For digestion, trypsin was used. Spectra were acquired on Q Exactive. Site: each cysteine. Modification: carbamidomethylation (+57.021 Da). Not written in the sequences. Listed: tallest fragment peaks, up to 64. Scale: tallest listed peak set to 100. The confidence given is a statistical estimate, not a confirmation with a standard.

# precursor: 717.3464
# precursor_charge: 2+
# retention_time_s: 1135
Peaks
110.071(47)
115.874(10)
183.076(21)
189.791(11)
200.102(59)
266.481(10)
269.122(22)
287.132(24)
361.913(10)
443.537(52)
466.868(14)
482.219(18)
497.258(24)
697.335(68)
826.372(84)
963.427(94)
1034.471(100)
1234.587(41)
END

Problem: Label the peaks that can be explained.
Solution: 110.071 H immonium, 183.076 b2-NH3, 200.102 b2, 269.122 b3-H2O, 287.132 b3, 482.219 y8²⁺, 497.258 y4, 697.335 y6, 826.372 y7, 963.427 y8, 1034.471 y9, 1234.587 y11

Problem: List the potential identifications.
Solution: AQSLAHEAEHNAR, probability 0.99